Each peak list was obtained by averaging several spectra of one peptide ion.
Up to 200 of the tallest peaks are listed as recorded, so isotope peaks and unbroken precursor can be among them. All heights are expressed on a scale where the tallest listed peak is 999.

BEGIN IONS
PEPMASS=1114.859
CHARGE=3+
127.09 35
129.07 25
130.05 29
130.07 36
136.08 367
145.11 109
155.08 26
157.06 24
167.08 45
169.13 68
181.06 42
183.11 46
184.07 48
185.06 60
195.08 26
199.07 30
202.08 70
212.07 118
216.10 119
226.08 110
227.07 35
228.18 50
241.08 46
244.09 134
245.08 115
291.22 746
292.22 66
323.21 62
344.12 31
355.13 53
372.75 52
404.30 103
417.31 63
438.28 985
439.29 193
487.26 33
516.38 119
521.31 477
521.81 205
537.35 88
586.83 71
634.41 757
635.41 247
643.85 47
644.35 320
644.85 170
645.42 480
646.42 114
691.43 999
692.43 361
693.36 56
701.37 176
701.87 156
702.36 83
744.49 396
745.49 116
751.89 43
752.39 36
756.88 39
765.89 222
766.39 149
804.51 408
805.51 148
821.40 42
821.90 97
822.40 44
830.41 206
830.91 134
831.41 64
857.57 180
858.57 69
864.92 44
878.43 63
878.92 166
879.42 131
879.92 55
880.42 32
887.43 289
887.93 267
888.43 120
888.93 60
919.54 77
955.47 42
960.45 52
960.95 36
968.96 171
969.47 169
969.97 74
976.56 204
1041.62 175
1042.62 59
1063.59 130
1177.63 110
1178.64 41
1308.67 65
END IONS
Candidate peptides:
1. (+144.10)-K(+144.10)VEVLS(+79.97)DMDNEENYMNSGDLGPVFK(+144.10)	near certain
PTMs: an iTRAQ 4-plex tag on the N-terminus, an iTRAQ 4-plex tag on K1, phosphorylation on S6 and an iTRAQ 4-plex tag on K25
Chemical formula: C133[13C]9H225N33[15N]3O50PS2
Cleavages seen: 16 of 24
From protein: Rhoptry surface protein CERLI1 (CERLI1, O96188)
Protein positions: 411-435
Peaks accounted for: 291.22 y(1), 438.28 y(2), 537.35 y(3), 634.41 y(4), 691.43 y(5), 804.51 y(6), 919.54 y(7), 976.56 y(8), 1063.59 y(9), 1177.63 y(10), 1308.67 y(11), 417.31 b(1), 516.38 b(2), 645.42 b(3), 323.21 b(3)^2, 744.49 b(4), 372.75 b(4)^2, 857.57 b(5), 1041.62 b(7)-98, 521.31 b(7)-98^2, 586.83 b(8)-98^2, 644.35 b(9)-98^2, 701.37 b(10)-98^2, 765.89 b(11)-98^2, 830.41 b(12)-98^2, 887.43 b(13)-98^2, 968.96 b(14)-98^2, 127.09 internal GP-28, 155.08 internal GP, 184.07 internal NS-18, 202.08 internal NS, 216.10 internal NE-28, 226.08 internal NE-18, 244.09 internal NE, 136.08 Y immonium, 145.11 cleaved tag, 292.22 y(1) 13C, 439.29 y(2) 13C, 521.81 b(7)-98^2 13C, 635.41 y(4) 13C, 644.85 b(9)-98^2 13C, 646.42 b(3) 13C, 692.43 y(5) 13C, 701.87 b(10)-98^2 13C, 702.36 b(10)-98^2 13C2, 745.49 b(4) 13C, 766.39 b(11)-98^2 13C, 805.51 y(6) 13C, 830.91 b(12)-98^2 13C, 831.41 b(12)-98^2 13C2, 858.57 b(5) 13C, 887.93 b(13)-98^2 13C, 888.43 b(13)-98^2 13C2, 888.93 b(13)-98^2 13C3, 969.47 b(14)-98^2 13C, 969.97 b(14)-98^2 13C2, 1042.62 b(7)-98 13C, 1178.64 y(10) 13C

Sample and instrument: Sample source (organism): Plasmodium falciparum. Fragmentation = HCD.